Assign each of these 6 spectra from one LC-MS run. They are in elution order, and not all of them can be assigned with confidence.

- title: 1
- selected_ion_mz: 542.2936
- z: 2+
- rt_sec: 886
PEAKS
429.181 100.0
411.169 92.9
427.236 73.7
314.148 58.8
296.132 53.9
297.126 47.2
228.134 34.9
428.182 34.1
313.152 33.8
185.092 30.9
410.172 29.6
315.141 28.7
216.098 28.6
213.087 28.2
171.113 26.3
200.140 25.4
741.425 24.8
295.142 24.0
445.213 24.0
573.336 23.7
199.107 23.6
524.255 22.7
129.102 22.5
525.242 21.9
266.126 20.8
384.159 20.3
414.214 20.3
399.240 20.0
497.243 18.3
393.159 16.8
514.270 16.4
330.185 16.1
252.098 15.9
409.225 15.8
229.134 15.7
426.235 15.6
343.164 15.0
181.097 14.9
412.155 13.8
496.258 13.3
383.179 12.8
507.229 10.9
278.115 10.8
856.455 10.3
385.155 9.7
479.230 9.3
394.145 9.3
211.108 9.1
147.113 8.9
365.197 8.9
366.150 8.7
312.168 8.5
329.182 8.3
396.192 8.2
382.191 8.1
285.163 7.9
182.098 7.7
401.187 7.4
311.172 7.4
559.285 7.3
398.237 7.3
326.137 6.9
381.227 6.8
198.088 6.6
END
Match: NLDPAPSK(+57.02)GK
Reliability: doubtful, 35%
Other candidates: none of these, leaning, 65%
Observed mass: 1082.573 Da
Labelled peaks: 129.102 is y1-H2O, 147.113 is y1, 200.140 is a2, 211.108 is b2-NH3, 228.134 is b2, 326.137 is b3-NH3, 343.164 is b3, 573.336 is y5, 741.425 is y7, 856.455 is y8

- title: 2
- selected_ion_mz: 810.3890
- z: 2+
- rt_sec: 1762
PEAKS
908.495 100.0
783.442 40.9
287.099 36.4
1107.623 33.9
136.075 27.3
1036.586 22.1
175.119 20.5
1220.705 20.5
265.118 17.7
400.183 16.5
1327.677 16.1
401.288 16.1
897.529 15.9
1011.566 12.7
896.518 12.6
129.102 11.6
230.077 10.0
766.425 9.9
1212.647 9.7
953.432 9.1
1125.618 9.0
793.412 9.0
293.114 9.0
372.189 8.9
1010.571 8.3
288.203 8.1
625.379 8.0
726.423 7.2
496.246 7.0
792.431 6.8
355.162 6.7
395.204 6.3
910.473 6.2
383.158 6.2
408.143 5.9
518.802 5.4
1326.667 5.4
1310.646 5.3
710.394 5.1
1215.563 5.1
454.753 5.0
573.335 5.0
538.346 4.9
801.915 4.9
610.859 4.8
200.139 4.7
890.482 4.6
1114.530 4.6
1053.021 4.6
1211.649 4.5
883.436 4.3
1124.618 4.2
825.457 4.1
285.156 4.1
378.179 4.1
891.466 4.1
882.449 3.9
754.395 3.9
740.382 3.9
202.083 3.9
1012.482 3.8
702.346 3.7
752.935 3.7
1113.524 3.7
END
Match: YEDSNN(+0.98)LGTSHLLR
Reliability: leaning, 65%
Other candidates: YEDSN(+0.98)NLGTSHLLR, doubtful, 25%
Localization is not certain.
Observed mass: 1618.763 Da
Labelled peaks, assuming the first: 136.075 is immonium Y, 175.119 is y1, 265.118 is a2, 288.203 is y2, 293.114 is b2, 400.183 is int NN(+0.98)LG, 401.288 is y3, 408.143 is b3, 538.346 is y4, 625.379 is y5, 726.423 is y6, 766.425 is y7-NH3, 783.442 is y7, 896.518 is y8, 1011.566 is y9, 1125.618 is y10, 1212.647 is y11, 1310.646 is y12-NH3, 1327.677 is y12

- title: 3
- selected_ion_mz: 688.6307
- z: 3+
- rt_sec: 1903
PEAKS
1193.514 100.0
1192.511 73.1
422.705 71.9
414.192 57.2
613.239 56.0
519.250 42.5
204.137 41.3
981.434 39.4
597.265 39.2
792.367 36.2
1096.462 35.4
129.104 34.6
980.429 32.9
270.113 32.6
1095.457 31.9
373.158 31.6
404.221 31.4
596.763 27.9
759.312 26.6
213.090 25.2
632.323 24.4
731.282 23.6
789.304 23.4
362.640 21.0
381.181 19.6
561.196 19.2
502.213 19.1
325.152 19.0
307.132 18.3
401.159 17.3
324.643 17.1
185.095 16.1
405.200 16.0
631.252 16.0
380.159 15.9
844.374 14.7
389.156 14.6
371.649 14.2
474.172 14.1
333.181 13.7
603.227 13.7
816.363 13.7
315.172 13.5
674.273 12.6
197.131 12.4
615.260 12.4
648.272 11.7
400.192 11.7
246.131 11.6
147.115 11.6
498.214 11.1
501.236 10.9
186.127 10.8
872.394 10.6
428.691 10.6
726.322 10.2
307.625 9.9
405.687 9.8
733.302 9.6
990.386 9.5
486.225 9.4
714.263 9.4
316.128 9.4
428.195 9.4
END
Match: M(+15.99)EKD(-18.01)EQIPDGMC(+57.02)IDAEGK
Reliability: tentative, 40%
Other candidates: M(+15.99)E(-18.01)KDEQIPDGMC(+57.02)IDAEGK, doubtful, 30%; M(+15.99)EKDE(-18.01)QIPDGMC(+57.02)IDAEGK, doubtful, 15%; none of these, doubtful, 15%
Localization is not certain.
Observed mass: 2062.870 Da
Labelled peaks, assuming the first: 129.104 is y1-H2O, 147.115 is y1, 186.127 is y2-H2O, 204.137 is y2, 213.090 is b2-CH4SO, 270.113 is int PDG, 315.172 is y3-H2O, 316.128 is b5^2+, 333.181 is y3, 371.649 is b6-NH3^2+, 380.159 is b6^2+, 389.156 is int C(+57.02)ID, 404.221 is y4, 428.195 is b7-NH3^2+, 501.236 is y5-H2O, 502.213 is y5-NH3, 519.250 is y5, 596.763 is y11^2+, 597.265 is y11^2+ M+1, 613.239 is b5-H2O, 631.252 is b5, 632.323 is y6, 674.273 is int PDGMC(+57.02)I, 759.312 is b6, 792.367 is y7, 872.394 is b7, 980.429 is y9, 981.434 is y9 M+1, 1095.457 is y10, 1096.462 is y10 M+1, 1192.511 is y11, 1193.514 is y11 M+1

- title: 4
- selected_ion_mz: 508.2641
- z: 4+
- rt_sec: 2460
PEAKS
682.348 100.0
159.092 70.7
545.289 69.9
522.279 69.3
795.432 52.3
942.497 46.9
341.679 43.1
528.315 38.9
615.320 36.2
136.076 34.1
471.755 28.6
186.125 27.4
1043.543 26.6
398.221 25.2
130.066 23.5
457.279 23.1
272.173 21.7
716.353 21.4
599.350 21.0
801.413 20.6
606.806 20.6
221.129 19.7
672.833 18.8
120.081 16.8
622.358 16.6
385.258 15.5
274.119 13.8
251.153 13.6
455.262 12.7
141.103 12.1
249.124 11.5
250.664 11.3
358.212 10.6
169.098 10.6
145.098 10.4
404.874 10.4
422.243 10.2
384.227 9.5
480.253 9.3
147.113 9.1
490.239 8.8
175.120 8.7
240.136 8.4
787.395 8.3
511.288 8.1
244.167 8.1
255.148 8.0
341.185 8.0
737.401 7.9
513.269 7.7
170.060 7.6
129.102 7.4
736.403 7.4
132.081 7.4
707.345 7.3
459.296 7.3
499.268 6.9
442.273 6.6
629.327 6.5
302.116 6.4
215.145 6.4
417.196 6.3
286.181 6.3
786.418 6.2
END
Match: TAK(+57.02)VAASDWTFLHC(+57.02)LPR
Reliability: leaning, 65%
Other candidates: (+57.02)-TAKVAASDWTFLHC(+57.02)LPR, doubtful, 5%; none of these, doubtful, 30%
Localization is not certain.
Observed mass: 2029.027 Da
Labelled peaks, assuming the first: 120.081 is immonium F, 145.098 is a2, 159.092 is immonium W, 175.120 is y1, 221.129 is int TF-CO, 249.124 is int TF, 251.153 is int LH, 255.148 is y2-NH3, 272.173 is y2, 274.119 is int DW-CO, 302.116 is int DW, 341.185 is b3-NH3, 341.679 is y5^2+, 358.212 is b3, 385.258 is y3, 398.221 is y6^2+, 457.279 is b4, 471.755 is y7^2+, 499.268 is int TFLH, 511.288 is b5-NH3, 513.269 is y8-H2O^2+, 522.279 is y8^2+, 528.315 is b5, 545.289 is y4, 599.350 is b6, 606.806 is y9-NH3^2+, 615.320 is y9^2+, 672.833 is y10^2+, 682.348 is y5, 707.345 is y11-H2O^2+, 716.353 is y11^2+, 787.395 is y13^2+, 795.432 is y6, 801.413 is b8, 942.497 is y7, 1043.543 is y8

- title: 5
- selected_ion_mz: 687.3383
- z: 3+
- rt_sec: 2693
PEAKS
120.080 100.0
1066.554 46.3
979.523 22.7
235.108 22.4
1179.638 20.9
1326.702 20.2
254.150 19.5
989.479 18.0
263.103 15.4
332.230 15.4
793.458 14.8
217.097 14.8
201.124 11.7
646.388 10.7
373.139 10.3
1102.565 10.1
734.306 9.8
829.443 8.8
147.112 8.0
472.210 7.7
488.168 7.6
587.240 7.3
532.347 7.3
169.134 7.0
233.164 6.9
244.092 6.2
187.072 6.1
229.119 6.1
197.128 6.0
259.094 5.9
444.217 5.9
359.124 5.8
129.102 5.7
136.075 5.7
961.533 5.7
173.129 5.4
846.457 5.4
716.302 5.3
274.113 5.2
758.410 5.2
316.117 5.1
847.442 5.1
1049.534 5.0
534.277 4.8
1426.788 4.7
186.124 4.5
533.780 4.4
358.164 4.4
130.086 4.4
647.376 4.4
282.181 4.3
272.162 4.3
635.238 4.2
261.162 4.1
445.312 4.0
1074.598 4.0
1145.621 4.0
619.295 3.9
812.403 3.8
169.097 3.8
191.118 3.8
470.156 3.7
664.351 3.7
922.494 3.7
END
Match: FDGGEEVFLSGEFNSLK(+57.02)K
Reliability: fairly confident, 90%
Other candidates: none found
Matched intensity: 64% | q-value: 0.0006 | Observed mass: 2058.993 Da | Order taken from the database: F1-D2, G3-E6
Labelled peaks: 120.080 is immonium F, 129.102 is y1-H2O, 130.086 is y1-NH3, 147.112 is y1, 173.129 is int LS-CO, 187.072 is int GE, 201.124 is int LS, 229.119 is int EV, 233.164 is int FL-CO, 235.108 is a2, 244.092 is int GGE, 259.094 is int EE, 261.162 is int FL, 263.103 is b2, 332.230 is y2, 358.164 is int EEV, 445.312 is y3, 532.347 is y4, 533.780 is y9^2+, 534.277 is y9^2+ M+1, 635.238 is b6, 646.388 is y5, 734.306 is b7, 793.458 is y6, 922.494 is y7, 979.523 is y8, 1049.534 is y9-NH3, 1066.554 is y9, 1179.638 is y10, 1326.702 is y11

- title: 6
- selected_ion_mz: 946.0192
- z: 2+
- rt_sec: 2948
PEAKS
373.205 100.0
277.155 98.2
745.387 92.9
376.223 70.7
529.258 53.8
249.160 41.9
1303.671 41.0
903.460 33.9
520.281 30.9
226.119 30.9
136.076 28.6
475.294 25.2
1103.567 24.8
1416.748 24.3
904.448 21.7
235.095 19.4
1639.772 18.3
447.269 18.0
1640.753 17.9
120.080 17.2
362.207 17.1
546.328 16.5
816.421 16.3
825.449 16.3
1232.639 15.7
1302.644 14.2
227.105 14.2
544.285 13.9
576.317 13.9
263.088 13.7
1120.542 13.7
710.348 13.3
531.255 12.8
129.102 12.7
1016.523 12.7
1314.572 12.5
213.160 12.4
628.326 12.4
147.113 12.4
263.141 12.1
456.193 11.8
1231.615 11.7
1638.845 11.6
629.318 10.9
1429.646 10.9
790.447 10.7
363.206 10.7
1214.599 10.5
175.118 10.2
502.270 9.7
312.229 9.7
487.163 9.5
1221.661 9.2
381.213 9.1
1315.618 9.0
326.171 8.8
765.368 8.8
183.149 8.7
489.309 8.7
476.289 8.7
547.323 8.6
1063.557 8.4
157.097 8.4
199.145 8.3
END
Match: IYVVLAQ(+0.98)SISAPQFPEK
Reliability: fairly confident, 90%
Other candidates: none found
Matched intensity: 62% | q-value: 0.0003 | Observed mass: 1890.024 Da | Order taken from the database: I1-Y2, P12-Q13, P15-E16
Labelled peaks: 120.080 is immonium F, 129.102 is y1-H2O, 136.076 is immonium Y, 147.113 is y1, 199.145 is int VV, 213.160 is int VL, 226.119 is int PQ, 227.105 is int PE, 249.160 is a2, 263.141 is int YV, 277.155 is b2, 312.229 is int VVL, 362.207 is int YVV, 373.205 is y3, 376.223 is b3, 475.294 is b4, 502.270 is y4-H2O, 520.281 is y4, 745.387 is y6, 816.421 is y7, 903.460 is y8, 1016.523 is y9, 1103.567 is y10, 1214.599 is y11-H2O, 1232.639 is y11, 1303.671 is y12, 1416.748 is y13

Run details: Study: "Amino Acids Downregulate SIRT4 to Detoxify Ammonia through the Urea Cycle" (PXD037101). Source species: Mus musculus. Conditions of this sample: material: liver; extract: carbamyl-lysine peptide immunoenrichment. Protease used: trypsin. Setup: Orbitrap Fusion Lumos, HCD.